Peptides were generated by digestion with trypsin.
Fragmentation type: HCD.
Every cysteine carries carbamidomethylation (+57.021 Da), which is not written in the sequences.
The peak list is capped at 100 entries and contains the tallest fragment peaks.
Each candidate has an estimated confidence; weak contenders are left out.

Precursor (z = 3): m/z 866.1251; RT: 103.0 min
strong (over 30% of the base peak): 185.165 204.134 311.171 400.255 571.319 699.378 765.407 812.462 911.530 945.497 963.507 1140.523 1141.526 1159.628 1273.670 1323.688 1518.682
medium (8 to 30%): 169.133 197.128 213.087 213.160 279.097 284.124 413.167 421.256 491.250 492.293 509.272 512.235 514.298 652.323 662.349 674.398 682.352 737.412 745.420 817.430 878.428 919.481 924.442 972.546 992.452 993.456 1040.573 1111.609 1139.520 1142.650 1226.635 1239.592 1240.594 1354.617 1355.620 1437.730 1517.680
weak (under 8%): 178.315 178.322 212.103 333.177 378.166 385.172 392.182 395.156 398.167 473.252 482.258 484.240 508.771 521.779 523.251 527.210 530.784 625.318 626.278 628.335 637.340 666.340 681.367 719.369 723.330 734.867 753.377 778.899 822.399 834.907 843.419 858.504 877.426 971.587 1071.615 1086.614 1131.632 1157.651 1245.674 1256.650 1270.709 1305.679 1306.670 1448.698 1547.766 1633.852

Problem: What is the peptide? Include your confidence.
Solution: VALHACLPTPVNPDAEVLQGNPVGK
Probability: 99%

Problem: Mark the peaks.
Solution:
* 169.133 = int. PV-28
* 197.128 = int. PV
* 204.134 = y2
* 212.103 = int. NP
* 213.087 = int. PD
* 284.124 = int. PDA
* 311.171 = int. PVN
* 398.167 = int. NPDA
* 400.255 = y4
* 413.167 = int. PDAE
* 421.256 = b4
* 473.252 = b9-18^2
* 482.258 = b9^2
* 492.293 = b5
* 509.272 = int. PTPVN
* 512.235 = int. PDAEV
* 514.298 = y5
* 521.779 = b10-18^2
* 523.251 = int. PVNPD
* 530.784 = b10^2
* 571.319 = y6
* 625.318 = int. PDAEVL
* 628.335 = b12-18^2
* 637.340 = b12^2
* 652.323 = b6
* 662.349 = y13^2
* 682.352 = y7-17
* 699.378 = y7
* 719.369 = y14^2
* 734.867 = b14-17^2
* 737.412 = a7
* 765.407 = b7
* 778.899 = b15^2
* 812.462 = y8
* 817.430 = y16^2
* 834.907 = b16-17^2
* 843.419 = b16^2
* 911.530 = y9
* 945.497 = b9-18
* 963.507 = b9
* 1040.573 = y10
* 1111.609 = y11
* 1131.632 = a11
* 1159.628 = b11
* 1226.635 = y12
* 1245.674 = a12
* 1256.650 = b12-17
* 1273.670 = b12
* 1305.679 = y13-18
* 1306.670 = y13-17
* 1323.688 = y13
* 1437.730 = y14
* 1633.852 = y16
Likely also present: VIYDVFDSNETLEGK/2 at m/z 864.92, with b2 213.160, y3 333.177, b4 491.250, y8 877.426, y9 992.452, y10 1139.520